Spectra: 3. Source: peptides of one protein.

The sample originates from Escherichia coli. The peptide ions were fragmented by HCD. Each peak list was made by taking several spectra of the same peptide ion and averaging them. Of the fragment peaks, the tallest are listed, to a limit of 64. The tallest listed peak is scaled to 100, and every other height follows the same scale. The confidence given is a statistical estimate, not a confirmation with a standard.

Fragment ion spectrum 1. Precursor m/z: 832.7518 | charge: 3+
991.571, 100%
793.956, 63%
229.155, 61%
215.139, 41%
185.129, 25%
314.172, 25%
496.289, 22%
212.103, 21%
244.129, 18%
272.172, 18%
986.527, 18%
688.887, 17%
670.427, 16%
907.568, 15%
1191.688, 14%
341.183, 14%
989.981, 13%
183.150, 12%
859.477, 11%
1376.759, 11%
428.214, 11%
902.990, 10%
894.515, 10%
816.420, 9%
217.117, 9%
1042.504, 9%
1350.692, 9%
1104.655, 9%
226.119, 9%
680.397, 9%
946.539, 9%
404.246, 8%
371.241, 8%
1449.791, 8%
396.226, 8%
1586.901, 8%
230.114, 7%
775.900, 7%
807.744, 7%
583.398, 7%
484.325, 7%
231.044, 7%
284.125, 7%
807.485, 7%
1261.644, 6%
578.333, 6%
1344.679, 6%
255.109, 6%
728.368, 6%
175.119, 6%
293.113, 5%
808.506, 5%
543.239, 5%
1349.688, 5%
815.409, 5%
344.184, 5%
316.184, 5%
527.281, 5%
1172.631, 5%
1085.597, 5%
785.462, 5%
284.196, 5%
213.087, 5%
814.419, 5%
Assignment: LAVC(gsh)SMPIGQSLPSHSVIVPR
Confidence: confident
Could also be: none
Peak identities: 175.12 -> y1+; 272.17 -> y2+; 371.24 -> y3+; 484.33 -> y4+; 583.40 -> y5+; 670.43 -> y6+; 807.49 -> y7+; 404.25 -> y7++; 894.52 -> y8+; 991.57 -> y9+; 496.29 -> y9++; 1104.66 -> y10+; 1191.69 -> y11+; 1376.76 -> y13+; 688.89 -> y13++; 1586.90 -> y15+; 793.96 -> y15++; 859.48 -> y16++; 902.99 -> y17++; 185.13 -> b2+; 284.20 -> b3+; 396.23 -> int PIGQ

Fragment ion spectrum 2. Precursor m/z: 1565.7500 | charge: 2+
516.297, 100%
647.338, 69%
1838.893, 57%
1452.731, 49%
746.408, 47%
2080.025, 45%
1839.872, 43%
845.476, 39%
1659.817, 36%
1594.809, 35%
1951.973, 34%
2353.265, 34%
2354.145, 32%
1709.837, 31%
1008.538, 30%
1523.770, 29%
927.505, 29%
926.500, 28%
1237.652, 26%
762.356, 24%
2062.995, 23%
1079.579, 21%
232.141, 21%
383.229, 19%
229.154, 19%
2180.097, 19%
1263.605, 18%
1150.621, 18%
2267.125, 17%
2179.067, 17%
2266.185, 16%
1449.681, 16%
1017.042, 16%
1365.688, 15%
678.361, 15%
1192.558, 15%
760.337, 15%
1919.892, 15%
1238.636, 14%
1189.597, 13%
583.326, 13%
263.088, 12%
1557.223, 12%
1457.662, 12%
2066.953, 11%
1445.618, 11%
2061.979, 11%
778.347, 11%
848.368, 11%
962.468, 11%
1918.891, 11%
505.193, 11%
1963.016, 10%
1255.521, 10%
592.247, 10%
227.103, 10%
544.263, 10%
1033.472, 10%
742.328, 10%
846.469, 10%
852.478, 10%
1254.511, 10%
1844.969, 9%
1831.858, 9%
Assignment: MMLTDSVSSVQIEDAASQSAAYVVMPMRL
Confidence: confident
Could also be: none
Peak identities: 516.30 -> y4+; 647.34 -> y5+; 746.41 -> y6+; 845.48 -> y7+; 1008.54 -> y8+; 1079.58 -> y9+; 1150.62 -> y10+; 1237.65 -> y11+; 1365.69 -> y12+; 1452.73 -> y13+; 1523.77 -> y14+; 1594.81 -> y15+; 1709.84 -> y16+; 1838.89 -> y17+; 1951.97 -> y18+; 2080.03 -> y19+; 2179.07 -> y20+; 263.09 -> b2+; 592.25 -> b5+; 778.35 -> b7+; 2063.00 -> y19-NH3+; 760.34 -> b7-H2O+; 1033.47 -> b10-H2O+; 1557.22 -> parent-NH3++; 846.47 -> y7+ isotope; 1238.64 -> y11+ isotope; 1839.87 -> y17+ isotope; 2180.10 -> y20+ isotope

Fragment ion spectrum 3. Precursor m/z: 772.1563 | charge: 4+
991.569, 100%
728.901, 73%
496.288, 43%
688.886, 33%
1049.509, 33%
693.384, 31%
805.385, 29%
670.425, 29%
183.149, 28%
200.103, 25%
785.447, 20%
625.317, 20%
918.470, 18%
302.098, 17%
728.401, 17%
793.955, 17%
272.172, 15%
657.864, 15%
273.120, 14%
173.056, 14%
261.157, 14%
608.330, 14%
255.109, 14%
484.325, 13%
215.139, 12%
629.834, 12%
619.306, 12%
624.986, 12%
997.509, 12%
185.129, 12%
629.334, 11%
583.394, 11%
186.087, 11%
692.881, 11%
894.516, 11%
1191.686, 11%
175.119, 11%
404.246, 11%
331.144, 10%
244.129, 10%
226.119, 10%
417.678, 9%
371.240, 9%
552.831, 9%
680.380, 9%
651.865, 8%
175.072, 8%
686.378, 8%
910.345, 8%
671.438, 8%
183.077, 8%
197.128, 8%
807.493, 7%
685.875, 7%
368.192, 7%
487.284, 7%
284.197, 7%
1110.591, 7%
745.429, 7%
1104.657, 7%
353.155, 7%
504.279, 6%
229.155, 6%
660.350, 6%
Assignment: TVATDGHRLAVC(cam)SMPIGQSLPSHSVIVPR
Confidence: confident
Could also be: none
Peak identities: 175.12 -> y1+; 272.17 -> y2+; 371.24 -> y3+; 484.33 -> y4+; 583.39 -> y5+; 670.43 -> y6+; 404.25 -> y7++; 894.52 -> y8+; 991.57 -> y9+; 496.29 -> y9++; 1104.66 -> y10+; 552.83 -> y10++; 1191.69 -> y11+; 688.89 -> y13++; 745.43 -> y14++; 793.96 -> y15++; 487.28 -> y9-H2O++; 651.87 -> y12-NH3++; 680.38 -> y13-NH3++; 785.45 -> y15-NH3++; 255.11 -> int GQS-H2O; 273.12 -> int GQS; 284.20 -> int LAV; 331.14 -> int AVC(cam); 671.44 -> y6+ isotope

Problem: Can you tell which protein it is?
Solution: Beta sliding clamp (dnaN, P0A988).

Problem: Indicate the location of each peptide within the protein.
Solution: TVATDGHRLAVCSMPIGQSLPSHSVIVPR (169-197), LAVCSMPIGQSLPSHSVIVPR (177-197), MMLTDSVSSVQIEDAASQSAAYVVMPMRL (338-366).

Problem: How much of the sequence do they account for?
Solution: The protein has 366 residues and they cover 58 of them (16%).